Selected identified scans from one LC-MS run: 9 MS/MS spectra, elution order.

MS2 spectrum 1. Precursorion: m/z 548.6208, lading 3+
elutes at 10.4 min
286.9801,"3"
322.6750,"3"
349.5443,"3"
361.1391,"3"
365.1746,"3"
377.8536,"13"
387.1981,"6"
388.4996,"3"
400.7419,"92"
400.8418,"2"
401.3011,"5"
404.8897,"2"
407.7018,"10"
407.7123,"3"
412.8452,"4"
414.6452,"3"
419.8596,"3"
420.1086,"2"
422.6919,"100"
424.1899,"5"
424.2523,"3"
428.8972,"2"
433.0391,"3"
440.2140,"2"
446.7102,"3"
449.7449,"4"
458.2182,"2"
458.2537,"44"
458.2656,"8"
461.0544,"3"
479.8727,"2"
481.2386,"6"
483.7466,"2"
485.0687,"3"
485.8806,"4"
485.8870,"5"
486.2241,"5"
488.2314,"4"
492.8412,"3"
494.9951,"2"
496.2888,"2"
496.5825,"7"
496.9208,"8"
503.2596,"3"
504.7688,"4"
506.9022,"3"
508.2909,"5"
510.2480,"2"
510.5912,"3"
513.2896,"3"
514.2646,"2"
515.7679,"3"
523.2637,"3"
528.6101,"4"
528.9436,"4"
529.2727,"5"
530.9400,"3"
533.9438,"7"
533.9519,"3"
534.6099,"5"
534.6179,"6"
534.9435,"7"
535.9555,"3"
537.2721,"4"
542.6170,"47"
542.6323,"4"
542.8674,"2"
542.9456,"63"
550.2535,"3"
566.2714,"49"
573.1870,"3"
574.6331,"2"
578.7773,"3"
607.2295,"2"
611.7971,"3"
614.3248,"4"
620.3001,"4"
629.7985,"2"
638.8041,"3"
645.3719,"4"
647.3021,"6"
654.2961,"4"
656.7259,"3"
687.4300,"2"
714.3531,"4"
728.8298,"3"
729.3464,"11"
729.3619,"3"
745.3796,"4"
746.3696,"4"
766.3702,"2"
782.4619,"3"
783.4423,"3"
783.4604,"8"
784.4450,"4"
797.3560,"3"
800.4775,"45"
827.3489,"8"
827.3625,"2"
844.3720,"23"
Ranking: {"[+42.0106]-MQRRDDPASRLTR": "probable"}
Matched intensity: 56%
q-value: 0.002
Species: Mus musculus
Peak identities: 365.17 b5^2, 400.74 y7^2, 422.69 b6^2, 440.21 b3-18, 449.74 y8-17^2, 458.22 b3, 458.25 y8^2, 515.77 y9^2, 542.62 prec-18^3, 542.95 prec-17^3, 550.25 b9^2, 614.32 b4, 729.35 b5, 782.46 y7-18, 783.44 y7-17, 800.48 y7, 827.35 b6-17, 844.37 b6

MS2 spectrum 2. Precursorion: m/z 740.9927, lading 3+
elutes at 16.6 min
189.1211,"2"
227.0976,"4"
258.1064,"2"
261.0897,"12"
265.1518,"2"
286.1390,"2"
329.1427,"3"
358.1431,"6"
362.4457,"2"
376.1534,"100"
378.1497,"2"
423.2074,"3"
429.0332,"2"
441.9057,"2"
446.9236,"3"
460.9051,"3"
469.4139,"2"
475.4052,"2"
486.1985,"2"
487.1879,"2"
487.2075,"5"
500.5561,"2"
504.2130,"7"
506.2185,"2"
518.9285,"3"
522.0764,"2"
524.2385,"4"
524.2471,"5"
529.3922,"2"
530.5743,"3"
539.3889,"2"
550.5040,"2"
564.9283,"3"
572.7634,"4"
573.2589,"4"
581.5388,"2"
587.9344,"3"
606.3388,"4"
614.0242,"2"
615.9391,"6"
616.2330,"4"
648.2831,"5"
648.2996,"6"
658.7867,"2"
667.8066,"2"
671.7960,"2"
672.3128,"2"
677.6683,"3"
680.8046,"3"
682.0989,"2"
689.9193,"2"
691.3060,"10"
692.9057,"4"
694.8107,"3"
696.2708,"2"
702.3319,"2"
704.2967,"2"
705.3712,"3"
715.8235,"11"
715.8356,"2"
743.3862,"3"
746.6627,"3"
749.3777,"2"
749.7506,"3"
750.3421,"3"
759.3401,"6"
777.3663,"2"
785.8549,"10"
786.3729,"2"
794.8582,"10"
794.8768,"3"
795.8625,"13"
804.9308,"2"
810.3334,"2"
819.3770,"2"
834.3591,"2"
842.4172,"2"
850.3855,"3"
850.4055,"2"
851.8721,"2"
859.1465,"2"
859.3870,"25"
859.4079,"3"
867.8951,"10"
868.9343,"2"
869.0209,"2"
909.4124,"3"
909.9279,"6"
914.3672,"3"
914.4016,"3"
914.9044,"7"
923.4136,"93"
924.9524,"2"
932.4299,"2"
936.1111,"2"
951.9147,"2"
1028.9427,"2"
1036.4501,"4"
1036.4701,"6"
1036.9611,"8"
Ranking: {"FHQRFESPDSQASAEQPEM": "confident"}
Matched intensity: 58%
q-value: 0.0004
Species: Mus musculus
Peak identities: 258.11 int(EQ), 261.09 y2-18, 358.14 y3-18, 376.15 y3, 423.21 b6^2, 486.20 y4-18, 487.19 y4-17, 504.21 y4, 572.76 b9^2, 616.23 y5-17, 671.80 b11-17^2, 704.30 y6, 715.82 b12^2, 750.34 b13-18^2, 759.34 b13^2, 785.85 b14-18^2, 794.86 b14^2, 850.39 b15-18^2, 859.39 b15^2, 914.40 b16-18^2, 914.90 b16-17^2, 923.41 b16^2, 932.43 b7, 1028.94 y18-17^2, 1036.45 b18^2

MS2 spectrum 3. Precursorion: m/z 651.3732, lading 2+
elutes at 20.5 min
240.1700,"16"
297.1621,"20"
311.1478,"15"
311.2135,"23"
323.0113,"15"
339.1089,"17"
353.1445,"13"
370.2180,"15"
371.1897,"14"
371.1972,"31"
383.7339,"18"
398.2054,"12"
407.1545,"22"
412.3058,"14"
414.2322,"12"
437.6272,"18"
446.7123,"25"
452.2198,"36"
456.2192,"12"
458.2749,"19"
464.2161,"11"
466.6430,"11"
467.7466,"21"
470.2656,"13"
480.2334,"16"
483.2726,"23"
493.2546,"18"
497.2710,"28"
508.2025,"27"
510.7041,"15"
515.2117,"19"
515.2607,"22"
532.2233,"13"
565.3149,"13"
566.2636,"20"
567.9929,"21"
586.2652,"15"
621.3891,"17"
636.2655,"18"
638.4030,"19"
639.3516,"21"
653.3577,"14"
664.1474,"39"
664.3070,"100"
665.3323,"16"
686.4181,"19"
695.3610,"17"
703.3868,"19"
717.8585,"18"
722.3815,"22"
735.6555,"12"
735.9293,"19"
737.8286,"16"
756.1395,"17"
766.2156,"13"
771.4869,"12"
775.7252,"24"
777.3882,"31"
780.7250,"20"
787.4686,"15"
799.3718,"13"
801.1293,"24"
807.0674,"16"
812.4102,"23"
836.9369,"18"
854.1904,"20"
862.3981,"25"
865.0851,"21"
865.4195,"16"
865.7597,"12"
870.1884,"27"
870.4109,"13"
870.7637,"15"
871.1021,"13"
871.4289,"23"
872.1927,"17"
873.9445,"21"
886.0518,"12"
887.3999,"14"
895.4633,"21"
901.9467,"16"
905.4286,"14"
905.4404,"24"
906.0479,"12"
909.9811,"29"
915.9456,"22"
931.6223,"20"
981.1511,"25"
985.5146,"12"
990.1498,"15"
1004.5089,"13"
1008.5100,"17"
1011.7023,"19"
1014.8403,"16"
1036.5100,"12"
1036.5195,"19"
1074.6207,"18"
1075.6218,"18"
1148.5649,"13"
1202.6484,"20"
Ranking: {"VQSTVTVNGVKVA": "probable"}
Matched intensity: 8%
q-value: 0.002
Species: Mus musculus
Peak identities: 398.21 b4-18, 497.27 b5-18, 686.42 y7, 787.47 y8, 812.41 b8-17, 985.51 b10, 1074.62 y11, 1075.62 y11 iso1

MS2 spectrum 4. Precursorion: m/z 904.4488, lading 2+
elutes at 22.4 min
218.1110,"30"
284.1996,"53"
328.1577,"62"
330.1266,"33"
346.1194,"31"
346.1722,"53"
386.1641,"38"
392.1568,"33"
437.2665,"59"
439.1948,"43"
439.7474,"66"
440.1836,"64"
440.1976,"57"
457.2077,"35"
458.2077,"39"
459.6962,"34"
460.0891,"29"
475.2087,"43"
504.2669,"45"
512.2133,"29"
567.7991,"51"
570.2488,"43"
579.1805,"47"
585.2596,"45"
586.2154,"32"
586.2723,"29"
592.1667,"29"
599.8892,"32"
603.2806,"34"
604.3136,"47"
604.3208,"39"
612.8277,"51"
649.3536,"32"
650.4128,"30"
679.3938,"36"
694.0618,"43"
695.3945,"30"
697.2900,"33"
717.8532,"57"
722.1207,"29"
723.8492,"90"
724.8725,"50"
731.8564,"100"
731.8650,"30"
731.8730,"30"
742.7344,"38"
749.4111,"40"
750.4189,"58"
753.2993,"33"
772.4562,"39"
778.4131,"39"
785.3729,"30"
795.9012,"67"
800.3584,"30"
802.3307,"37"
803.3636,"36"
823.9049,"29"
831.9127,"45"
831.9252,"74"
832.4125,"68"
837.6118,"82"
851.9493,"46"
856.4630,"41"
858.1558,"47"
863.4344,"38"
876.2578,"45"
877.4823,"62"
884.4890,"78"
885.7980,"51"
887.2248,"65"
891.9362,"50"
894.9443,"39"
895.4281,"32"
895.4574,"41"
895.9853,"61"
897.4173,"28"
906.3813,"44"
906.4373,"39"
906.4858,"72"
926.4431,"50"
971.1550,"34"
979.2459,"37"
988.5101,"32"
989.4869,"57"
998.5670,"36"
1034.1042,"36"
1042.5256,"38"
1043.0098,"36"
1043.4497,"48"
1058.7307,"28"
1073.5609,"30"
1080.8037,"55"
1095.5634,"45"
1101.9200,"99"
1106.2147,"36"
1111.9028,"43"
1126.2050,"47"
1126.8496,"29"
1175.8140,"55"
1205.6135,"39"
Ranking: {"LPLPEQAQEQAQEQAQ": "probable"}
Matched intensity: 11%
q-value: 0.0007
Species: Mus musculus
Peak identities: 218.11 y2, 346.17 y3, 457.21 y4-18, 475.21 y4, 585.26 y5-18, 603.28 y5, 749.41 b7, 877.48 b8, 895.43 prec-18^2, 988.51 b9-18, 989.49 b9-17, 1205.61 b11

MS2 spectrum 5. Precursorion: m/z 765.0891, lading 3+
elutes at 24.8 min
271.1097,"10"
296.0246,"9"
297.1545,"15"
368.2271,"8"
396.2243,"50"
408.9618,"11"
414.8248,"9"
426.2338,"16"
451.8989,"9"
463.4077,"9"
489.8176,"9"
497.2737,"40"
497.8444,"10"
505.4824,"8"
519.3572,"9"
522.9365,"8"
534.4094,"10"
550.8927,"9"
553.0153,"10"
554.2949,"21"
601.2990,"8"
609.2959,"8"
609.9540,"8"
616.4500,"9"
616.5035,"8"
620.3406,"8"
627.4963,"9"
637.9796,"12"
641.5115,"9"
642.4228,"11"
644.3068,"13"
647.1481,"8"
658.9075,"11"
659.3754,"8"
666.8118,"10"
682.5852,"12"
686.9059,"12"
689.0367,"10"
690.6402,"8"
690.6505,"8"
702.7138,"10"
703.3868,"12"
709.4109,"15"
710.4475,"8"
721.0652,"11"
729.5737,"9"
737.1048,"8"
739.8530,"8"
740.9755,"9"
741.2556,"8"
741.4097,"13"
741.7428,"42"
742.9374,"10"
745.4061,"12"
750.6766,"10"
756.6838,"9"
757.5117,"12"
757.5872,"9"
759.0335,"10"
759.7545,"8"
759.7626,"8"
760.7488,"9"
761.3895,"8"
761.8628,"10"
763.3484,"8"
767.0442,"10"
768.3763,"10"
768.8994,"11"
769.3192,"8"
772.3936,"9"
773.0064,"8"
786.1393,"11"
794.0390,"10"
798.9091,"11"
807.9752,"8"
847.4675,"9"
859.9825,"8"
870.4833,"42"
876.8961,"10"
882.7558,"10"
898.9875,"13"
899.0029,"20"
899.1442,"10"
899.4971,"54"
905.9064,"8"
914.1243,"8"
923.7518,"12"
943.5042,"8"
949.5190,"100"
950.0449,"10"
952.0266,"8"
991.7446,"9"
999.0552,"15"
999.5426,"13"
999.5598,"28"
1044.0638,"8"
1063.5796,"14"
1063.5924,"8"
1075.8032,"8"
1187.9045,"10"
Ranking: {"APQVTGPIEVPVVRTEERKTS": "probable"}
Matched intensity: 30%
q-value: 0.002
Species: Mus musculus
Peak identities: 297.15 b3, 368.23 a4, 396.22 b4, 426.23 int(PQVT), 497.27 b5, 554.29 b6, 620.34 y5, 741.41 y20^3, 870.48 y15^2, 899.00 y16^2, 949.52 y17^2, 999.06 y18^2, 999.56 y18^2 iso1, 1044.06 b19^2

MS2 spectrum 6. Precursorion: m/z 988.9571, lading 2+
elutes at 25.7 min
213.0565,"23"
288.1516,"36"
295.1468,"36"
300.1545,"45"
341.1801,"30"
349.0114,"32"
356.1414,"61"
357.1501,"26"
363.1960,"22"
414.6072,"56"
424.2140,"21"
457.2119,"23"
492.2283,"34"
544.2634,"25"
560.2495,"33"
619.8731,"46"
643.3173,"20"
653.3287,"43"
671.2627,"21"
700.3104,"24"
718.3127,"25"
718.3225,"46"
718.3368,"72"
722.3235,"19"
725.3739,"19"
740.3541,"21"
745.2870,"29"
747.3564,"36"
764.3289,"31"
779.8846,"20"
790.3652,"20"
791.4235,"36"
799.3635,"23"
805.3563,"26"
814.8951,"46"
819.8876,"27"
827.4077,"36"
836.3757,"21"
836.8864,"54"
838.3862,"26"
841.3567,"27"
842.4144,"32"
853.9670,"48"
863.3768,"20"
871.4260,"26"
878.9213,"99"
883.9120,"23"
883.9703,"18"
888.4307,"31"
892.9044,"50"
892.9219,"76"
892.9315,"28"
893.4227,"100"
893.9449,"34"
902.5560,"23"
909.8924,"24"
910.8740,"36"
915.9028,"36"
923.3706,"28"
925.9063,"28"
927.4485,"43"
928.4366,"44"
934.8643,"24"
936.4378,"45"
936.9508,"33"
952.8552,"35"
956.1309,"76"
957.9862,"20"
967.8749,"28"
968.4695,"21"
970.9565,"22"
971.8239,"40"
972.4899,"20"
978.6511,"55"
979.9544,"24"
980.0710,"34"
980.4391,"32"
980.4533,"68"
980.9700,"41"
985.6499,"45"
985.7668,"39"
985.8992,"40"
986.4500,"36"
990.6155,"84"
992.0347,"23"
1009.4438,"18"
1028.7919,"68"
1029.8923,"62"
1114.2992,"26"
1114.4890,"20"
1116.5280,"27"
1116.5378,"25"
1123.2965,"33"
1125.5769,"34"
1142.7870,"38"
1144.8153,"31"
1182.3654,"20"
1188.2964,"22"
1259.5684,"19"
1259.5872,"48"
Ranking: {"KPPGGESSDLFGSPEEGISS": "probable"}
Matched intensity: 18%
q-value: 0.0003
Species: Mus musculus
Peak identities: 288.15 y3-18, 492.23 y5, 653.33 b7, 700.31 y7-18, 718.32 y7, 740.35 b8, 805.36 y8, 836.38 b17^2, 883.91 b18-18^2, 892.92 b18^2, 893.42 b18^2 iso1, 936.44 b19^2, 968.47 b10, 979.95 prec-18^2, 980.44 prec-17^2, 1009.44 y10, 1259.59 b13

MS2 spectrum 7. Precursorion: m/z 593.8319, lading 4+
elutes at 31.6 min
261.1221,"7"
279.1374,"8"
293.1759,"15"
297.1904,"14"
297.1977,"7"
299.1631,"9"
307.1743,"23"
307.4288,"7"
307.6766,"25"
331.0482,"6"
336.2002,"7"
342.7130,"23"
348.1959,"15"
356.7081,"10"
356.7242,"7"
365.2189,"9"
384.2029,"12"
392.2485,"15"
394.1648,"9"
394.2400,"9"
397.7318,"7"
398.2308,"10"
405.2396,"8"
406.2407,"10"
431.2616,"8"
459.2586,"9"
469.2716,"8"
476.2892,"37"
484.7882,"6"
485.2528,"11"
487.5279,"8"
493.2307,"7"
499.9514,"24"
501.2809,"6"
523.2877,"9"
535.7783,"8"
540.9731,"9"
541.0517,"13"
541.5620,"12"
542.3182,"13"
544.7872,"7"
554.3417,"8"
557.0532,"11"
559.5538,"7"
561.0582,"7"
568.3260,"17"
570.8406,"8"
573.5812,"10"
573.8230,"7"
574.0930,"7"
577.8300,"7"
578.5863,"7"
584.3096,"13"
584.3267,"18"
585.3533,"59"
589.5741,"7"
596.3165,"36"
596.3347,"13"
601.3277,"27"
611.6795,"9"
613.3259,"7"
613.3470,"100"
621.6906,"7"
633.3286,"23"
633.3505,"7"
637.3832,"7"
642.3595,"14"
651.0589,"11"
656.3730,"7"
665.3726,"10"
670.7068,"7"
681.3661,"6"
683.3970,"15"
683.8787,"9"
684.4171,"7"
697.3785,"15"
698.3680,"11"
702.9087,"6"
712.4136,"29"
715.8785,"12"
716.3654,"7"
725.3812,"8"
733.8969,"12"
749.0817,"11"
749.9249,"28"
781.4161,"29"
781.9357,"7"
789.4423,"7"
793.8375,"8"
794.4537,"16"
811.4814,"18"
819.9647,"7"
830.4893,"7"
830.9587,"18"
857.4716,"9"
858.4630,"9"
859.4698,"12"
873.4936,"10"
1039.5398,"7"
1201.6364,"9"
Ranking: {"KTFVHVVPAKPEGTFKLVDM[+15.9949]L": "confident"}
Matched intensity: 48%
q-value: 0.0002
Species: Mus musculus
Peak identities: 279.14 y2, 297.19 int(PAK), 307.17 b5^2, 336.20 int(VHV), 348.20 b6-17^2, 356.71 b6^2, 384.20 int(FVH), 394.16 y3, 397.73 b7-17^2, 406.24 b7^2, 459.26 b4-17, 476.29 b4, 485.25 int(TFVH), 493.23 y4, 523.29 int(PAKPE), 542.32 y5-64, 554.34 b10^2, 577.83 prec-64^4, 585.35 a5, 589.57 prec-17^4, 596.32 b5-17, 601.33 y11-64^2, 613.35 b5, 633.33 y11^2, 665.37 y12-64^2, 684.42 a6, 697.38 y12^2, 712.41 b6, 781.42 y14^2, 794.45 b7-17, 811.48 b7, 819.96 b15^2, 830.96 y15^2, 1039.54 y9

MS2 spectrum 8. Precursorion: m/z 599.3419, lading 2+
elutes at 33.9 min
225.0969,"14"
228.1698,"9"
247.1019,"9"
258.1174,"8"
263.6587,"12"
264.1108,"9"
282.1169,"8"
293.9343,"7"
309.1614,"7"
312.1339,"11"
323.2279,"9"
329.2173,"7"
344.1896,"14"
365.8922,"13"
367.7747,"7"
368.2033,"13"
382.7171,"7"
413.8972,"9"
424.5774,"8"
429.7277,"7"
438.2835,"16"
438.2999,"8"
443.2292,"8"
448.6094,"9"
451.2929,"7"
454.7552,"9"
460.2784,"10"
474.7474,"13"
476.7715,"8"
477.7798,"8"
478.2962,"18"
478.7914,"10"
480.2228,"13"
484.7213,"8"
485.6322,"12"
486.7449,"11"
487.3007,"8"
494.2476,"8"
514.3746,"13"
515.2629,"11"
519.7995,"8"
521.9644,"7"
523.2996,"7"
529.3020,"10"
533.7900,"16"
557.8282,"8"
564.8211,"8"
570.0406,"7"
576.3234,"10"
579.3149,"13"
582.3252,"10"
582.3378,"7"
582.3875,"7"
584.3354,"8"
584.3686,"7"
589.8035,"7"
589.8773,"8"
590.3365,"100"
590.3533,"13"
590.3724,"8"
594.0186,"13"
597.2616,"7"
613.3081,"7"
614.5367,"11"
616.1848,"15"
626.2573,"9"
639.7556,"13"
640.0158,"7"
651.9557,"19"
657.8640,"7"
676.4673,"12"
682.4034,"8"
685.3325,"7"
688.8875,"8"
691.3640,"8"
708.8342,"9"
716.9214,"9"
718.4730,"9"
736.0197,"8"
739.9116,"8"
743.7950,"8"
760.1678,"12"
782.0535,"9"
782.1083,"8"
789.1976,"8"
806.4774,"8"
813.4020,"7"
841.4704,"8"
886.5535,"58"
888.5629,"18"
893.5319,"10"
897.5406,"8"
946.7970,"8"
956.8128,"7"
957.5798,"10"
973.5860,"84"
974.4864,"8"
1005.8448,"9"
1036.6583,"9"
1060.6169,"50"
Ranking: {"HSSPAGFRLLL": "confident"}
Matched intensity: 34%
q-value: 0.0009
Species: Mus musculus
Peak identities: 225.10 b2, 312.13 b3, 478.30 y9-18^2, 478.79 y9-17^2, 480.22 b5, 487.30 y9^2, 514.37 y4, 533.79 b10^2, 590.34 prec-18^2, 718.47 y6, 886.55 y8, 973.59 y9, 1060.62 y10

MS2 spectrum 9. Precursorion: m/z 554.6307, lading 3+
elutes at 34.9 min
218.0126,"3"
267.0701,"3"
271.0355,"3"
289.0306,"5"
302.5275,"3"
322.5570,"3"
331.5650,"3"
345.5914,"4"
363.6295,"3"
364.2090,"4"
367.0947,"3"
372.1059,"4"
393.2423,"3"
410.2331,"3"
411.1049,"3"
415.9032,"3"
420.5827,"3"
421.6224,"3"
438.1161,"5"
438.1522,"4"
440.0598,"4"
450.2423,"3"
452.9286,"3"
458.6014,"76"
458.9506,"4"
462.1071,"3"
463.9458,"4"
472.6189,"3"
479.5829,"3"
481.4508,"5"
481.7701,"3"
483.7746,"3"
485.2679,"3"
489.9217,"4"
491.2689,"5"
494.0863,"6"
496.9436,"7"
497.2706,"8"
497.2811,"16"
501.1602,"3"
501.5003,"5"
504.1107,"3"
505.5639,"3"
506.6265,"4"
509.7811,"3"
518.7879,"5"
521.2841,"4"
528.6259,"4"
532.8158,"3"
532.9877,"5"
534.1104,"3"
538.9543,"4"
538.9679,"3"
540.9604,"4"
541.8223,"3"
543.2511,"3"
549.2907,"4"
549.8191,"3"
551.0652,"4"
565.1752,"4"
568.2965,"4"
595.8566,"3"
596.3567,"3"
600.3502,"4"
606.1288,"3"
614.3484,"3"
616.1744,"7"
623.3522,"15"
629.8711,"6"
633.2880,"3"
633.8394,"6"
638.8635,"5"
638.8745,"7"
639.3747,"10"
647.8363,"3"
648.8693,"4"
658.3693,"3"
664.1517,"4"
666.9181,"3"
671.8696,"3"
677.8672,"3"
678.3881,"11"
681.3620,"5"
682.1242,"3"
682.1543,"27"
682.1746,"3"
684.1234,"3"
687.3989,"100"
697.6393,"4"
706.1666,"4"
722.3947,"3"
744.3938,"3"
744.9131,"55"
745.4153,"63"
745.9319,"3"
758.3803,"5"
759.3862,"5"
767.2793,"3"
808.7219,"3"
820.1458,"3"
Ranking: {"[+42.0106]-MDPSLLRDRELFK": "probable"}
Matched intensity: 47%
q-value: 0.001
Species: Mus musculus
Peak identities: 458.60 y11^3, 496.94 y12^3, 629.87 y10-18^2, 638.87 y10^2, 639.37 y10^2 iso1, 678.39 y11-18^2, 687.40 y11^2, 744.91 y12^2, 745.42 y12^2 iso1, 758.38 b12^2

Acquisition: Sample source (organism): Mus musculus. The sample: material: kidney; extract: endogenous peptide extract. The peptides went into the measurement without being digested by a protease. The instrument used was timsTOF HT.